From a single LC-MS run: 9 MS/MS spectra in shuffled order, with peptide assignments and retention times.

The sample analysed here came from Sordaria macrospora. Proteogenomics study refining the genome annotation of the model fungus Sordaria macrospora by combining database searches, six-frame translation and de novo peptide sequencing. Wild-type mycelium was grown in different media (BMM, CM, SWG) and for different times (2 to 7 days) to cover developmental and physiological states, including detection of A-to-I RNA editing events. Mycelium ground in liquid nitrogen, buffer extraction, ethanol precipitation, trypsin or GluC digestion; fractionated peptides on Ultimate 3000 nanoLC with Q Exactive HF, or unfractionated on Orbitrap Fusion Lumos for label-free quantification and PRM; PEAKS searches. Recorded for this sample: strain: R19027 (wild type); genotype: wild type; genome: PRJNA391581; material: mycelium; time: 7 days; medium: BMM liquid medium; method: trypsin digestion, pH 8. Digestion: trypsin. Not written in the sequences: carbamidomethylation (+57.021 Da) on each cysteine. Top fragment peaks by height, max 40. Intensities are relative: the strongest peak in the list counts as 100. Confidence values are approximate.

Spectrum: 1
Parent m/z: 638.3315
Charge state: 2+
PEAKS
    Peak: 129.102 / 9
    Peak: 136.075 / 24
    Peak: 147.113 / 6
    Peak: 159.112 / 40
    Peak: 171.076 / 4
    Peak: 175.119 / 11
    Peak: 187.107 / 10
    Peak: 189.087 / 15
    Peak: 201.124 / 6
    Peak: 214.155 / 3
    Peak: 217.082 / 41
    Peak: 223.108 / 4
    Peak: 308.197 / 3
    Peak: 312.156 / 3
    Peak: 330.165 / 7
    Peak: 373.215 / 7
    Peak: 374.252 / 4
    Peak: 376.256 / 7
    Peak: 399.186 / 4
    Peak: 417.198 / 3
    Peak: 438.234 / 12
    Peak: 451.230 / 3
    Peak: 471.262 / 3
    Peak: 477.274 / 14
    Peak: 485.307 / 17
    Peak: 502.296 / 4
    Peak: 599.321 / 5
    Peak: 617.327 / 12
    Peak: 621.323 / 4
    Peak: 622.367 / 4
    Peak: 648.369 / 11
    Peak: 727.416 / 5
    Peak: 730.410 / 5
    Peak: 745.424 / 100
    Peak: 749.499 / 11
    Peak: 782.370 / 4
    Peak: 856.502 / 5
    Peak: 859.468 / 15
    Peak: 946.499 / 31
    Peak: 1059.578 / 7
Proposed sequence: SEISNPPIYGAK [0.99]
Fragment annotation: 147.11 -> y1 | 438.23 -> y4 | 648.37 -> y6 | 745.42 -> y7 | 373.22 -> y7 2+ | 859.47 -> y8 | 946.50 -> y9 | 1059.58 -> y10 | 217.08 -> b2 | 330.17 -> b3 | 417.20 -> b4 | 129.10 -> y1-H2O | 201.12 -> y2-NH3 | 312.16 -> b3-H2O | 399.19 -> b4-H2O | 189.09 -> a2 | 308.20 -> internal PPI | 471.26 -> internal PPIY | 599.32 -> internal PPIYGA | 136.08 -> imm Y
RT: 33.3 min

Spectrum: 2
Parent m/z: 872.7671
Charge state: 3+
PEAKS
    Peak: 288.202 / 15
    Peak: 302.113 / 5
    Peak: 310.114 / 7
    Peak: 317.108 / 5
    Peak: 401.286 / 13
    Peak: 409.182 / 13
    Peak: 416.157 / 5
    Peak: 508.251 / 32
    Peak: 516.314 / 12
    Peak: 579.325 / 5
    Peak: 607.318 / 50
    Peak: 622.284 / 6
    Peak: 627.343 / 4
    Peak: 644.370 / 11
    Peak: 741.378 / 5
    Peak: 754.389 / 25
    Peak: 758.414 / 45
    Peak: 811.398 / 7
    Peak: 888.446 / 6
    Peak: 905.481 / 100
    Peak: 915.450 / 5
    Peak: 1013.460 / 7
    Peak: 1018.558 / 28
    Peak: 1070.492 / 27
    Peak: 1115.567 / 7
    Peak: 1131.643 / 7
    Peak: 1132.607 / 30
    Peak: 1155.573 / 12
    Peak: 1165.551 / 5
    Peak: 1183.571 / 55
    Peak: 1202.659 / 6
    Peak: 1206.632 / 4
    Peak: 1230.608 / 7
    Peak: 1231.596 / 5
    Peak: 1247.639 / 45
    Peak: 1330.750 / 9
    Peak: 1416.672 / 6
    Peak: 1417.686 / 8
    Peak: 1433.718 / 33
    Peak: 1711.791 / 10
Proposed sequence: HGDVVVFGSDGLWDNLFNQDILR [0.99]
Fragment annotation: 288.20 -> y2 | 401.29 -> y3 | 516.31 -> y4 | 644.37 -> y5 | 758.41 -> y6 | 905.48 -> y7 | 1018.56 -> y8 | 1132.61 -> y9 | 1247.64 -> y10 | 1433.72 -> y11 | 310.11 -> b3 | 409.18 -> b4 | 508.25 -> b5 | 607.32 -> b6 | 754.39 -> b7 | 1013.46 -> b10 | 1070.49 -> b11 | 1183.57 -> b12 | 1711.79 -> b16 | 627.34 -> y5-NH3 | 888.45 -> y7-NH3 | 1230.61 -> y10-NH3 | 1231.60 -> y22-NH3 2+ | 1165.55 -> b12-H2O | 579.33 -> a6 | 1155.57 -> a12 | 302.11 -> internal WD | 317.11 -> internal GSDG | 416.16 -> internal WDN
RT: 100.6 min

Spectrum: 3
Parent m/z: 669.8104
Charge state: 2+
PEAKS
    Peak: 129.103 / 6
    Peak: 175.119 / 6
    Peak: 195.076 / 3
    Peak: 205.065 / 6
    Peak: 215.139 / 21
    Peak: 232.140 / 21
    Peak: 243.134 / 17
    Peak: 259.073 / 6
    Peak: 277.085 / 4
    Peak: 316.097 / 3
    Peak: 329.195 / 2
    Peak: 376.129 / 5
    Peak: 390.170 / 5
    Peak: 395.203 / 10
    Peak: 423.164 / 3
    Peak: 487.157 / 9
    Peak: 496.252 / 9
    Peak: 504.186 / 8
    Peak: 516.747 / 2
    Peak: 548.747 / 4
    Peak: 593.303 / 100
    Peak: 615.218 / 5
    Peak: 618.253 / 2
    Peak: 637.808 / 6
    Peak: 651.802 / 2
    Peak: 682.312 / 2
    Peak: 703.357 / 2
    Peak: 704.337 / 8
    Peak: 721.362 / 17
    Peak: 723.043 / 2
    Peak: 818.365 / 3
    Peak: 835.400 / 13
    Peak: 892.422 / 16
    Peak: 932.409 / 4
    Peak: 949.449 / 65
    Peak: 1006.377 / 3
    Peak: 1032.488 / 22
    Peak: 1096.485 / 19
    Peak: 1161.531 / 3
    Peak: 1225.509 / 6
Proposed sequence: IEM(ox)GGNQPTYGR [0.99]
Fragment annotation: 175.12 -> y1 | 232.14 -> y2 | 395.20 -> y3 | 496.25 -> y4 | 593.30 -> y5 | 721.36 -> y6 | 835.40 -> y7 | 892.42 -> y8 | 949.45 -> y9 | 1096.49 -> y10 | 548.75 -> y10 2+ | 1225.51 -> y11 | 243.13 -> b2 | 390.17 -> b3 | 618.25 -> b6 | 703.36 -> y6-H2O | 704.34 -> y6-NH3 | 818.37 -> y7-NH3 | 932.41 -> y9-NH3 | 1032.49 -> y10-CH4SO | 516.75 -> y10-CH4SO 2+ | 1161.53 -> y11-CH4SO | 682.31 -> b7-CH4SO | 215.14 -> a2 | 637.81 -> prec-CH4SO 2+ | 205.07 -> internal M(ox)G | 259.07 -> internal EM(ox)-H2O | 277.09 -> internal EM(ox) | 376.13 -> internal M(ox)GGN
RT: 12.4 min

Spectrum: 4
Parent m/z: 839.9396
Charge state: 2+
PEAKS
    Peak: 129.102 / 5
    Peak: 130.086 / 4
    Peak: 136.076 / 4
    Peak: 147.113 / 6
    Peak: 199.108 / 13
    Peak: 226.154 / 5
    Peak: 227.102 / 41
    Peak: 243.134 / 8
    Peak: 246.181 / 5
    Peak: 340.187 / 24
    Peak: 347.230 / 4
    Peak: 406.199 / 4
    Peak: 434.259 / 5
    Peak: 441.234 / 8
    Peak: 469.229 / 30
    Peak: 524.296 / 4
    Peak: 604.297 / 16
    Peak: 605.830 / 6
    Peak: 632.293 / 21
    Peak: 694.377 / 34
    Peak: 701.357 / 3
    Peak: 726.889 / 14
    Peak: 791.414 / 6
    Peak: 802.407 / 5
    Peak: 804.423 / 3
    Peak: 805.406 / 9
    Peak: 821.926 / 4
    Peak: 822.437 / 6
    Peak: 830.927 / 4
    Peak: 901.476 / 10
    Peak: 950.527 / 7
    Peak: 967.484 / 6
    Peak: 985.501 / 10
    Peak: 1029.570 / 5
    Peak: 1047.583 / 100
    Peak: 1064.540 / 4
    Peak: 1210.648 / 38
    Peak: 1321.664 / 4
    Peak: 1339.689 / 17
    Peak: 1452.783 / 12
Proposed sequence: PELEYPKQPYSTVK [0.99]
Fragment annotation: 147.11 -> y1 | 246.18 -> y2 | 347.23 -> y3 | 434.26 -> y4 | 694.38 -> y6 | 822.44 -> y7 | 950.53 -> y8 | 1047.58 -> y9 | 524.30 -> y9 2+ | 1210.65 -> y10 | 605.83 -> y10 2+ | 1339.69 -> y11 | 1452.78 -> y12 | 726.89 -> y12 2+ | 791.41 -> y13 2+ | 227.10 -> b2 | 340.19 -> b3 | 469.23 -> b4 | 632.29 -> b5 | 985.50 -> b8 | 129.10 -> y1-H2O | 130.09 -> y1-NH3 | 804.42 -> y7-H2O | 805.41 -> y7-NH3 | 1029.57 -> y9-H2O | 967.48 -> b8-H2O | 1064.54 -> b9-H2O | 199.11 -> a2 | 441.23 -> a4 | 604.30 -> a5 | 830.93 -> prec-H2O 2+ | 226.15 -> internal PK | 243.13 -> internal EL | 406.20 -> internal LEY | 701.36 -> internal PKQPYS | 136.08 -> imm Y
RT: 33.2 min

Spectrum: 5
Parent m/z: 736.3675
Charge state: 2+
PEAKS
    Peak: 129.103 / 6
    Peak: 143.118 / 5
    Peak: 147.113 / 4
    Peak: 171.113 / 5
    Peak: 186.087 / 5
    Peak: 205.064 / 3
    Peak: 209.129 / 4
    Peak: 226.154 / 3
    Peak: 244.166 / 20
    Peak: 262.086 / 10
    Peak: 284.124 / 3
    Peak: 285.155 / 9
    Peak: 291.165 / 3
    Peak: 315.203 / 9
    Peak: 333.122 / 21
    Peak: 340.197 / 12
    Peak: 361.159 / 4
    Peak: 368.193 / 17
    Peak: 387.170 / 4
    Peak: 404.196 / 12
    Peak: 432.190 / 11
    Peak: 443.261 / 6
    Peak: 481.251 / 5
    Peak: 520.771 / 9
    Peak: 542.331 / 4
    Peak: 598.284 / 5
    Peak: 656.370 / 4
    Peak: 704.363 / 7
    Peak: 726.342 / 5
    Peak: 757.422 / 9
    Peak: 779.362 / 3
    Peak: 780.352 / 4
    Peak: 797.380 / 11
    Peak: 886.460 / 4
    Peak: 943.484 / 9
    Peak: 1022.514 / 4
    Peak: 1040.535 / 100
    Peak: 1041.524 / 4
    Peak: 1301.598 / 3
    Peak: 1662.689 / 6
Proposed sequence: VAGGM(ox)PGETNVQAPK [0.99]
Fragment annotation: 147.11 -> y1 | 244.17 -> y2 | 315.20 -> y3 | 443.26 -> y4 | 542.33 -> y5 | 656.37 -> y6 | 757.42 -> y7 | 886.46 -> y8 | 943.48 -> y9 | 1040.54 -> y10 | 520.77 -> y10 2+ | 171.11 -> b2 | 285.16 -> b4 | 432.19 -> b5 | 129.10 -> y1-H2O | 226.15 -> y2-H2O | 368.19 -> b5-CH4SO | 143.12 -> a2 | 404.20 -> a5 | 704.36 -> prec-CH4SO 2+ | 186.09 -> internal AGG | 205.06 -> internal GM(ox) | 262.09 -> internal GGM(ox) | 284.12 -> internal PGE | 333.12 -> internal AGGM(ox) | 598.28 -> internal PGETNV
RT: 25.7 min

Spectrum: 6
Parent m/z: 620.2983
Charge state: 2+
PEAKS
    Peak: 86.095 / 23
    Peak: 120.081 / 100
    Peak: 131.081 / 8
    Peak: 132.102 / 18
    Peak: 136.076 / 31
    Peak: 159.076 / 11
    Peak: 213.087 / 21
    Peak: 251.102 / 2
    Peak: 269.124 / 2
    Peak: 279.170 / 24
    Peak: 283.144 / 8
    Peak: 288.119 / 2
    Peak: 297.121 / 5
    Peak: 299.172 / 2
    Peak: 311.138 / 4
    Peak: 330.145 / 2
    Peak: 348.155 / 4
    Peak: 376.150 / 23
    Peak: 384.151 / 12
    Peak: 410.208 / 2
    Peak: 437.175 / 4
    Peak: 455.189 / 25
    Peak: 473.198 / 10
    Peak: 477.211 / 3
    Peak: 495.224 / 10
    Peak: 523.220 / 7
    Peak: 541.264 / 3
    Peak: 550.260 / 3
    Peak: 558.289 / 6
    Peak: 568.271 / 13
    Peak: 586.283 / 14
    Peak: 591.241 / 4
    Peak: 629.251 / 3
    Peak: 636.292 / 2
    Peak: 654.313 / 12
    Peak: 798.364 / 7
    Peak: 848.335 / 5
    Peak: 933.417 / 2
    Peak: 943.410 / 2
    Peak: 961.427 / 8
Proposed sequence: SAEGGALPDYFL [0.99]
Fragment annotation: 132.10 -> y1 | 279.17 -> y2 | 654.31 -> y5 | 159.08 -> b2 | 288.12 -> b3 | 473.20 -> b6 | 586.28 -> b7 | 798.36 -> b9 | 961.43 -> b10 | 384.15 -> b5-H2O | 455.19 -> b6-H2O | 568.27 -> b7-H2O | 943.41 -> b10-H2O | 131.08 -> a2 | 558.29 -> a7 | 213.09 -> internal PD | 283.14 -> internal YF-CO | 299.17 -> internal GGAL | 311.14 -> internal YF | 376.15 -> internal PDY | 523.22 -> internal PDYF | 86.10 -> imm L/I | 120.08 -> imm F | 136.08 -> imm Y
RT: 84.8 min

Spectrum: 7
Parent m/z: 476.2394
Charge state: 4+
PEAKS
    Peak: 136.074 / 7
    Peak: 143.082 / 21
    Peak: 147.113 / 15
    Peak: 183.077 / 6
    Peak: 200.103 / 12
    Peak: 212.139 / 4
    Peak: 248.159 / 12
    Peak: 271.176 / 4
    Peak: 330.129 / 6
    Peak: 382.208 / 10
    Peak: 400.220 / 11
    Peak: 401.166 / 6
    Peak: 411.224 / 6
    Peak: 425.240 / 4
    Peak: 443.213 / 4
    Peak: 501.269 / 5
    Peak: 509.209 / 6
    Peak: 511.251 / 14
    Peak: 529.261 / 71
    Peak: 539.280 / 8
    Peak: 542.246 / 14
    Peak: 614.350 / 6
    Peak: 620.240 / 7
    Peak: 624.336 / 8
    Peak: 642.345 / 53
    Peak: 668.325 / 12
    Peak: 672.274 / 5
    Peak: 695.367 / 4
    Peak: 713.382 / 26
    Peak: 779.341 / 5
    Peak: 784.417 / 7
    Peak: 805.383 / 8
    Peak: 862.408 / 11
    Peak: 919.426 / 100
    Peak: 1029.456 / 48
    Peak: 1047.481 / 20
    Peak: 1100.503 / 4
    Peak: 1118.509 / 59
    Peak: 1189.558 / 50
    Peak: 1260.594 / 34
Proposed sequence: KAAEELAAAQGGHEQYTK [0.99]
Fragment annotation: 147.11 -> y1 | 248.16 -> y2 | 411.22 -> y3 | 539.28 -> y4 | 668.33 -> y5 | 805.38 -> y6 | 862.41 -> y7 | 919.43 -> y8 | 1047.48 -> y9 | 1189.56 -> y11 | 1260.59 -> y12 | 271.18 -> b3 | 400.22 -> b4 | 529.26 -> b5 | 642.35 -> b6 | 713.38 -> b7 | 784.42 -> b8 | 1100.50 -> y10-H2O | 382.21 -> b4-H2O | 511.25 -> b5-H2O | 624.34 -> b6-H2O | 695.37 -> b7-H2O | 501.27 -> a5 | 614.35 -> a6 | 143.08 -> internal AA | 200.10 -> internal AQ | 330.13 -> internal AEE | 401.17 -> internal AAEE | 443.21 -> internal AEEL | 136.07 -> imm Y
RT: 10.7 min

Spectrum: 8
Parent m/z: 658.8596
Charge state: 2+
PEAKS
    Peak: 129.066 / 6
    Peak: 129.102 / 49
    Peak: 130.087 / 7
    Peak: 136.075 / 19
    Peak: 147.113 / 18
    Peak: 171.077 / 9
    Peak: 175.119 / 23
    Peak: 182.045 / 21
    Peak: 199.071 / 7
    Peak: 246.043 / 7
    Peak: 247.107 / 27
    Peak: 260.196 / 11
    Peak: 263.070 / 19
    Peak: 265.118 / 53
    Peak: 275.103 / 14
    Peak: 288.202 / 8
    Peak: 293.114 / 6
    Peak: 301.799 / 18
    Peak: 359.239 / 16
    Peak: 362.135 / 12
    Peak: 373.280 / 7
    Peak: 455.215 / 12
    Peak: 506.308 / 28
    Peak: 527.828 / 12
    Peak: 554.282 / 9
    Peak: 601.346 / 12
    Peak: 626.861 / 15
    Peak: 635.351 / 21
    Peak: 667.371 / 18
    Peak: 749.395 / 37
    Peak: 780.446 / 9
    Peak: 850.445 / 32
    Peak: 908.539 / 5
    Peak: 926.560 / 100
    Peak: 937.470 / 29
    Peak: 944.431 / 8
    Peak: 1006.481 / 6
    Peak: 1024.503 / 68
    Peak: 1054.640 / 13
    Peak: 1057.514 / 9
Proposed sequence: DM(ox)KPEEVVLIK [0.99]
Fragment annotation: 147.11 -> y1 | 260.20 -> y2 | 373.28 -> y3 | 926.56 -> y8 | 1054.64 -> y9 | 527.83 -> y9 2+ | 601.35 -> y10 2+ | 263.07 -> b2 | 944.43 -> b8 | 1057.51 -> b9 | 129.10 -> y1-H2O | 130.09 -> y1-NH3 | 908.54 -> y8-H2O | 199.07 -> b2-CH4SO | 626.86 -> prec-CH4SO 2+ | 455.22 -> internal PEEV | 554.28 -> internal PEEVV
Looks chimeric with: EYSSTNEFAIR [z=2] - 175.12 -> y1 | 288.20 -> y2 | 293.11 -> b2 | 359.24 -> y3 | 506.31 -> y4 | 635.35 -> y5 | 749.40 -> y6 | 850.45 -> y7 | 937.47 -> y8 | 1024.50 -> y9
RT: 36.5 min

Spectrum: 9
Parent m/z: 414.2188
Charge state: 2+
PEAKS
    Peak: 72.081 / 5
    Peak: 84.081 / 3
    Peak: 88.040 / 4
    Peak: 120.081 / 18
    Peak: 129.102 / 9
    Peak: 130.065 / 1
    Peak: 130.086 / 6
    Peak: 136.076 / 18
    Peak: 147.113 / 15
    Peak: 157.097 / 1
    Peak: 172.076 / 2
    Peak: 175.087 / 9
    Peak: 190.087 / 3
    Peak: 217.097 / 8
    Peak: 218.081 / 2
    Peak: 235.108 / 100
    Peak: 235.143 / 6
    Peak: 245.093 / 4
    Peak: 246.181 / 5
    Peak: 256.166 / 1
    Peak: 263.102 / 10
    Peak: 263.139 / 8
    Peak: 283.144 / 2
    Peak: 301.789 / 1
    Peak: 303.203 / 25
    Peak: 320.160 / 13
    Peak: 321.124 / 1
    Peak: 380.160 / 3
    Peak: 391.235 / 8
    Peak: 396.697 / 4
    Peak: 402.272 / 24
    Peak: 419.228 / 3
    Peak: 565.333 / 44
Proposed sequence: DFYVGVK [0.99]
Fragment annotation: 147.11 -> y1 | 246.18 -> y2 | 303.20 -> y3 | 402.27 -> y4 | 565.33 -> y5 | 263.10 -> b2 | 129.10 -> y1-H2O | 130.09 -> y1-NH3 | 245.09 -> b2-H2O | 88.04 -> a1 | 235.11 -> a2 | 157.10 -> internal VG | 235.14 -> internal YV-CO | 256.17 -> internal VGV | 263.14 -> internal YV | 320.16 -> internal YVG | 419.23 -> internal YVGV | 72.08 -> imm V | 84.08 -> imm K-NH3 | 120.08 -> imm F | 136.08 -> imm Y
RT: 38.9 min